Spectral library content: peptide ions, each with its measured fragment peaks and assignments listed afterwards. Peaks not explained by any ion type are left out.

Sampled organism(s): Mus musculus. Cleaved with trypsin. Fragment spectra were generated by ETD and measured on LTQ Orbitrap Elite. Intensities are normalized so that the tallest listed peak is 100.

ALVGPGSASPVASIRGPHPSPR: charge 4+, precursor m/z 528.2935
159.100 [100%] [z1]
721.395 [60%] [z14++]
670.388 [54%] [c8]
977.027 [51%] [c21++]
512.318 [49%] [c6]
800.423 [46%] [z16++]
444.238 [46%] [z8++]
906.473 [44%] [z19++ isotope]
1224.689 [37%] [c14]
544.295 [29%] [z10++]
579.815 [29%] [z11++]
731.363 [29%] [z7]
1024.576 [25%] [c12]
343.183 [25%] [z3]
888.480 [24%] [z8+H]
301.223 [24%] [c3]
757.411 [22%] [c9]
953.527 [22%] [c11]
732.379 [21%] [z7+H]
599.351 [20%] [c7]
905.975 [20%] [z19++]
577.297 [20%] [z5]
500.782 [20%] [z9++]
Estimated probability: 99%

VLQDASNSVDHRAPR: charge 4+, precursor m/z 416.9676
310.679 [100%] [z5++]
654.811 [88%] [z12++]
358.244 [80%] [c3]
242.149 [70%] [z4++]
754.381 [68%] [c14++]
1183.573 [65%] [c11]
1046.505 [64%] [c10]
159.100 [62%] [z1]
461.242 [43%] [z8++]
368.191 [40%] [z6++]
597.296 [38%] [z11++]
745.375 [38%] [c7]
931.485 [38%] [c9]
670.340 [36%] [c12++]
518.266 [36%] [z9++]
1309.626 [30%] [z12+H]
631.338 [30%] [c6]
327.192 [29%] [z3]
473.271 [28%] [c4]
484.299 [20%] [z4+H]
483.289 [19%] [z4]
736.388 [17%] [z6+H]
1194.594 [14%] [z11+H]
Estimated probability: 99%

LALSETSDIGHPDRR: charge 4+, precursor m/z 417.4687
159.100 [100%] [z1]
755.398 [84%] [c14++]
332.673 [48%] [z5++]
719.389 [38%] [c7]
315.201 [36%] [z2]
475.243 [35%] [z8++]
569.282 [34%] [z10++]
1004.523 [31%] [c10]
531.316 [29%] [c5]
315.239 [26%] [c3]
402.272 [26%] [c4]
633.803 [25%] [z11++]
769.380 [22%] [z14++]
619.821 [19%] [c12++]
430.229 [15%] [z3]
632.362 [15%] [c6]
665.348 [14%] [z5+H]
Estimated probability: 99%

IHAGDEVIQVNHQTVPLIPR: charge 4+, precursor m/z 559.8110
780.388 [100%] [c14++]
986.032 [98%] [z18++ isotope]
678.441 [98%] [z6]
985.534 [74%] [z18++]
268.177 [73%] [c2]
595.392 [53%] [y5]
779.488 [47%] [z7]
159.100 [35%] [z1]
665.849 [28%] [c12++]
1972.070 [23%] [z18+H isotope]
852.457 [23%] [c8]
935.005 [23%] [c17++]
693.390 [22%] [z12++]
396.234 [22%] [c4]
907.553 [21%] [z8]
1040.068 [20%] [c19++]
511.260 [19%] [c5]
369.238 [19%] [z3]
579.830 [19%] [z10++]
1971.075 [18%] [z18+H]
Estimated probability: 99%

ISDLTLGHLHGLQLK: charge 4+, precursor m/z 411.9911
552.812 [100%] [c10++]
758.434 [79%] [c14++]
446.261 [55%] [c4]
657.395 [54%] [z12++]
372.237 [53%] [z3]
333.177 [52%] [c3]
854.474 [49%] [c8]
600.853 [45%] [z11++]
717.414 [44%] [c7]
581.323 [44%] [c11++]
637.865 [41%] [c12++]
701.894 [38%] [c13++]
244.178 [38%] [z2]
396.747 [38%] [z7++]
714.908 [37%] [z13++]
465.276 [33%] [z8++]
218.150 [32%] [c2]
1314.789 [28%] [z12+H]
793.490 [27%] [z7+H]
1100.658 [23%] [z10+H]
1201.706 [22%] [z11+H]
930.552 [21%] [z8+H]
792.485 [19%] [z7]
260.197 [18%] [y2]
660.393 [17%] [c6]
967.559 [17%] [c9]
679.401 [16%] [z6]
1430.822 [16%] [z13+H isotope]
1429.816 [15%] [z13+H]
Estimated probability: 99%